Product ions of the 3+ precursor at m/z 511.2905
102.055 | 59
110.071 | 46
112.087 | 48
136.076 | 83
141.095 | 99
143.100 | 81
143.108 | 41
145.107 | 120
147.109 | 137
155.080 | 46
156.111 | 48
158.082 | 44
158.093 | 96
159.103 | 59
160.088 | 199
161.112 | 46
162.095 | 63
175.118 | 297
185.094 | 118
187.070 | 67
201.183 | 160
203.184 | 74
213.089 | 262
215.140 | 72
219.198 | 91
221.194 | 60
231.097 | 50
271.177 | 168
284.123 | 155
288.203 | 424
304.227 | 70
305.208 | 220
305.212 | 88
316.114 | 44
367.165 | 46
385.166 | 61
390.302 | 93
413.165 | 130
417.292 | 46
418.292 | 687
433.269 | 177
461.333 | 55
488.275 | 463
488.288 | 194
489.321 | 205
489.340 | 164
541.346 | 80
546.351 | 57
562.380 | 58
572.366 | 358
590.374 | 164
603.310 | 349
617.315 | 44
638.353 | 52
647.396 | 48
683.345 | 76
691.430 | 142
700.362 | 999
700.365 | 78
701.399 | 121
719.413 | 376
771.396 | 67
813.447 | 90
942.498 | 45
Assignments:
ion	m/z
y1	175.118
y2	288.203
y4	488.288
y5	603.310
y6	700.362
y7	813.447
y8	942.498
b1	418.292
b2	489.340
b3	590.374
b4	719.413
y1-NH3	158.093
y2-NH3	271.177
y6-NH3	683.345
b3-H2O	572.366
a1	390.302
a2	461.333
a3	562.380
a4	691.430
PD-CO internal	185.094
DA internal	187.070
PD internal	213.089
TE internal	231.097
PDA internal	284.123
DAE internal	316.114
PDAE internal	413.165
Imm-E	102.055
Imm-R-NH3	112.087
tag ion	305.212
Matches:
#1 (itraq8)-LATELPDAELR (confidence 0.99)
Calculated mass: 1530.8560 Da
Explained intensity: 63%
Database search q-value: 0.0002
From protein: Cullin-5 (Cul5, Q9D5V5)
Protein positions: 621-631
Protein's organism: Mus musculus
Order not shown by the fragments: A8-E9

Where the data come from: Source organism: Mus musculus. Recorded for this sample: material: cultured fibroblast cells; time: 24 h treatment; medium: DMEM with 10% fetal bovine serum; mixed in run: normal NIH-3T3 and Ras-transformed NIH-3T3 cells treated with vehicle (DMSO), geldanamycin, PU-H71 or pochoxime A. Proteolytic enzyme: trypsin. What were the spectra measured on? TripleTOF 5600.